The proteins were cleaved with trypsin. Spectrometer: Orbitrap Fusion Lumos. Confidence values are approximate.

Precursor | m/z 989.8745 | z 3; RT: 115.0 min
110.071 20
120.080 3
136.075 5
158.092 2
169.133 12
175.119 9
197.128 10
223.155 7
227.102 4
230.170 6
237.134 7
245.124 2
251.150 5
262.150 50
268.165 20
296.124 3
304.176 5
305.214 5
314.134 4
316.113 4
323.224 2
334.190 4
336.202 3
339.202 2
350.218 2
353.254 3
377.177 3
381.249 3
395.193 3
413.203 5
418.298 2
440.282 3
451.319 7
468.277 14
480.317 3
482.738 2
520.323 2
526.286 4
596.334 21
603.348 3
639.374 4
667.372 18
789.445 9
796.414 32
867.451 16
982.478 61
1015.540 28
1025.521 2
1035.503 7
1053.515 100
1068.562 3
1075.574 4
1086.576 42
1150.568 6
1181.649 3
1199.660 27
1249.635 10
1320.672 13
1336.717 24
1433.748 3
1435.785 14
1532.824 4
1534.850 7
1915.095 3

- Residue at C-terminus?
  It is arginine (R).

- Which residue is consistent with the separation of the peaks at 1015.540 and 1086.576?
  The match is alanine (A): gap 71.036, residue mass 71.037.

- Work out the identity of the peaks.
  y1+ +R at 175.12, y2+ +S at 262.15, y3+ +D at 377.18, y5+ +LI at 603.35, y7+ +SV at 789.45, y9+ +PE at 1015.54, y10+ +A at 1086.58, y11+ +I at 1199.66, y12+ +H at 1336.72, y13+ +V at 1435.79, y14+ +V at 1534.85, y18+ at 1915.10, b1+ +[TMTpro]-Y at 468.28, b2+ +Q at 596.33, b3+ +A at 667.37, b4+ +E at 796.41, b5+ +A at 867.45, b6+ +D at 982.48, b7+ +A at 1053.52, b8+ +P at 1150.57, b9+ +V at 1249.64, b10+ +A at 1320.67, b11+ +L at 1433.75, b12+ +V at 1532.82, y1-NH3+ at 158.09, y2-NH3+ at 245.12, y10-H2O+ at 1068.56, y11-H2O+ at 1181.65, b7-H2O+ at 1035.50, a1+ at 440.28, a3+ at 639.37, a7+ at 1025.52, int. PV-CO at 169.13, int. PV at 197.13, int. HI-CO at 223.16, int. PE at 227.10, int. VH at 237.13, int. HI at 251.15, int. APV at 268.17, int. PES-H2O at 296.12, int. PES at 314.13, int. EAD at 316.11, int. VVH at 336.20, int. APVA at 339.20, int. VHI at 350.22, int. PVAL at 381.25, int. PESV at 413.20, int. PVALV at 480.32, int. PESVL at 526.29, immonium H at 110.07, immonium Y at 136.08, cleaved tag at 305.21

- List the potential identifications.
  [TMTpro]-YQAEADAPVALVVHIAPESVLIDSR
Probability: 99%

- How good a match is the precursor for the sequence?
  With a calculated m/z of 989.8752, the error comes to -0.7 ppm.

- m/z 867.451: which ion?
  m/z: 867.451 | Ion: b5+ | Description: the first 5 residues (YQAEA), charge 1+

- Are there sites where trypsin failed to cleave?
  None present.

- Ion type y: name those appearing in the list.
  y1, y2, y3, y5, y7, y9, y10, y11, y12, y13, y14 and y18.